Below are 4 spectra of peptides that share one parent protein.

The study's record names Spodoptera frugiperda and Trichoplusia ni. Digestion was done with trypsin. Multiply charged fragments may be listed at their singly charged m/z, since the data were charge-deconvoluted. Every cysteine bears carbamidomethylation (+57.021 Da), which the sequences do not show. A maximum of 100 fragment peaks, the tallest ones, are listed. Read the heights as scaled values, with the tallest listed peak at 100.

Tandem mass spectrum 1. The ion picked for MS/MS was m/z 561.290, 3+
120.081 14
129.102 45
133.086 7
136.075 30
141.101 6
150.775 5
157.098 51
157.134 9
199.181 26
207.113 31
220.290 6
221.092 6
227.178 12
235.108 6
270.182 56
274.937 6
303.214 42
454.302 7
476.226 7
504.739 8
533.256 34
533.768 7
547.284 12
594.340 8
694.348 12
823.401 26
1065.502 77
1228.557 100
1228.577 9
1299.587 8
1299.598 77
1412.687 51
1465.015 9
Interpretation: (+43.01)-LLLAYGGQEFEDKR
Confidence: 85%
Fragment matches:
y10	1228.557
y11	1299.598
y9	1065.502
b2	270.182
y12	1412.687
b1	157.098
a1	129.102
y2	303.214
y9++	533.256
int(AY-CO)	207.113
immonium Y	136.075
int(LL-CO)	199.181
y6	823.401
immonium F	120.081
int(LL)	227.178
y4	547.284
y5	694.348
y8++	504.739
y7++	476.226
b4	454.302
int(YG)	221.092
int(AY)	235.108

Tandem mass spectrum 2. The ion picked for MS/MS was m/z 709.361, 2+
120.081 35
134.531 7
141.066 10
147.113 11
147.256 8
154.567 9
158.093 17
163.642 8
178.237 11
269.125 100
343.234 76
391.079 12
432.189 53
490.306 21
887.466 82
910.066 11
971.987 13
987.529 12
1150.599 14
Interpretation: (+43.01)-PQYVFSYFPVK
Confidence: 90%
Fragment matches:
b2	269.125
y7	887.466
y3	343.234
b3	432.189
immonium F	120.081
y4	490.306
y1	147.113
b1	141.066

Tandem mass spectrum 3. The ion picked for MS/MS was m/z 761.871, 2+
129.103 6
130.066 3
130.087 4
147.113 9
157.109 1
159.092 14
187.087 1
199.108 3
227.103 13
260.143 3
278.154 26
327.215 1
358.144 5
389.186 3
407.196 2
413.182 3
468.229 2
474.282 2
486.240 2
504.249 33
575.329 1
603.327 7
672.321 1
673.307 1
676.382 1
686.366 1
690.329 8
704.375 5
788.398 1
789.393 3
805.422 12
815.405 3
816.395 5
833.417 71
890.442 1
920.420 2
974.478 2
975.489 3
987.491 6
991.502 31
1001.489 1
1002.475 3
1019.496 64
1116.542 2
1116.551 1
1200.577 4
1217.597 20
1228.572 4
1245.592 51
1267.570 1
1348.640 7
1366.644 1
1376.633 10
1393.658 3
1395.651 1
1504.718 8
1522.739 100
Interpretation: RVAFETEWPEMK
Confidence: 99%
Fragment matches:
precursor	1522.739
b7	833.417
b8	1019.496
b10	1245.592
y4	504.249
a8	991.502
y2	278.154
a10	1217.597
immonium W	159.092
int(PE)	227.103
a7	805.422
b11	1376.633
y1	147.113
y5	690.329
a11	1348.640
b5	603.327
y1-H2O	129.103
b7-NH3	816.395
int(PEM)	358.144
b6	704.375
y1-NH3	130.087
b10-NH3	1228.572
b8-NH3	1002.475
int(PE-CO)	199.108
y3-H2O	389.186
b7-H2O	815.405
int(EWP)	413.182
y2-H2O	260.143
y4-H2O	486.240
y3	407.196
y7	920.420
b4	474.282
b9	1116.551
b6-H2O	686.366
a5	575.329
y10	1267.570
b3	327.215
y11	1366.644
y5-H2O	672.321
a6	676.382
y5-NH3	673.307
b8-H2O	1001.489

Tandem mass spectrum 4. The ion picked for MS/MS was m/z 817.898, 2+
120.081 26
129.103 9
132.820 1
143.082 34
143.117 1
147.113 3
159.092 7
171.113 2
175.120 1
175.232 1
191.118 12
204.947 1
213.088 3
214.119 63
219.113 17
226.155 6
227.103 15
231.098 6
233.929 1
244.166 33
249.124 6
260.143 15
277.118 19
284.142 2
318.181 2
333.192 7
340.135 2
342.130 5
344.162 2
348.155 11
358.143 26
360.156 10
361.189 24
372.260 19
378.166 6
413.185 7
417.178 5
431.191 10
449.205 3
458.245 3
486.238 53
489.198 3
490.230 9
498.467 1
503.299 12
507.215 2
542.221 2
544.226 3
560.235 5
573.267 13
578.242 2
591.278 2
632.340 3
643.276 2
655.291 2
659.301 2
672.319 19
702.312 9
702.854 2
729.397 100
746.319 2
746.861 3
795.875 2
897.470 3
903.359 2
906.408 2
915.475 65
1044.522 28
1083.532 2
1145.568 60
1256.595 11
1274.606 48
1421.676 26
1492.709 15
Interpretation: (+43.01)-VAFETEWPEMKPK
Confidence: 85%
Fragment matches:
y6	729.397
y7	915.475
b2	214.119
y9	1145.568
int(PEMK)	486.238
y10	1274.606
b1	143.082
y2	244.166
y8	1044.522
immonium F	120.081
y11	1421.676
int(PEM)	358.143
b3	361.189
int(FE)	277.118
y3	372.260
int(AF)	219.113
y12	1492.709
int(PE)	227.103
int(MK)	260.143
b5-H2O	573.267
y4	503.299
int(AF-CO)	191.118
y10-H2O	1256.595
int(AFE)	348.155
int(FET-H2O)	360.156
y1-H2O	129.103
b6-H2O	702.312
b4	490.230
immonium W	159.092
a3	333.192
int(EWP)	413.185
int(ET)	231.098
int(FE-CO)	249.124
y2-H2O	226.155
int(FET)	378.166
int(TEW)	417.178
int(AFET)	449.205
y7-H2O	897.470
y12++	746.861
y5	632.340
y1	147.113
int(WPEM)	544.226
y7++	458.245
int(ET-H2O)	213.088
b7	906.408
b5	591.278
int(EWPE)	542.221
int(WP)	284.142
int(PEM-H2O)	340.135

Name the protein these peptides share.
glutathione transferase (LOC113497263, A0A7E5VWQ0, Trichoplusia ni).

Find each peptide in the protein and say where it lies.
PQYVFSYFPVK (2-12), LLLAYGGQEFEDKR (20-33), RVAFETEWPEMK (33-44), VAFETEWPEMKPK (34-46).

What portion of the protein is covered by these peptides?
Of 205 residues, they cover 38 (19%).